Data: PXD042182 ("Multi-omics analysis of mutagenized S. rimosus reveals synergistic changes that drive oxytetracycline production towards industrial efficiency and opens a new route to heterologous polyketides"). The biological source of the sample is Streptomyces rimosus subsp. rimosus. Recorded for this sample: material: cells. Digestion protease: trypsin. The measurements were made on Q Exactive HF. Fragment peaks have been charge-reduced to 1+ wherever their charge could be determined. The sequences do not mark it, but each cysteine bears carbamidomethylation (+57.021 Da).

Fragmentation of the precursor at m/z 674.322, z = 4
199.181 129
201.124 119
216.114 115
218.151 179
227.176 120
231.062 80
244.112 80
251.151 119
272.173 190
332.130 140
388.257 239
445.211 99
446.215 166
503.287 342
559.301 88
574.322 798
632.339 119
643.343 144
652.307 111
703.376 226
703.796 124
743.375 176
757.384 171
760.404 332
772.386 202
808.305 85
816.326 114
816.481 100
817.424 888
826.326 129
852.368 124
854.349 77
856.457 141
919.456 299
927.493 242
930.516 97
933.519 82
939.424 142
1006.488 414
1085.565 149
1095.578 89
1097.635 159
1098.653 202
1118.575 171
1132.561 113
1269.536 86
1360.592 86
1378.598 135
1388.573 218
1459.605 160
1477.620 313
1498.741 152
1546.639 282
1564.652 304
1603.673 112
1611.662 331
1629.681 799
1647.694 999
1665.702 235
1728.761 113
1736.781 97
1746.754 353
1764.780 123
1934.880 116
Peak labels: 218.151: y2; 388.257: y4; 503.287: y5; 574.322: y6; 760.404: y7; 817.424: y8; 930.516: y9; 826.326: b7; 939.424: b8; 1269.536: b11; 703.796: b12(2+); 1477.620: b13; 1564.652: b14; 1665.702: b15; 1764.780: b16; 1934.880: b18; 201.124: y2-NH3; 743.375: y7-NH3; 808.305: b7-H2O; 1388.573: b12-H2O; 1459.605: b13-H2O; 1546.639: b14-H2O; 1647.694: b15-H2O; 1746.754: b16-H2O; 1736.781: a16
Match: EESEHDVIENSHASTVLGWADGLAK (confidence 99%)
PTMs: none
Explained intensity: 52%
Protein match: 1-deoxy-D-xylulose-5-phosphate synthase (dxs1, A0ABY3YZF5)
Protein positions: 103-127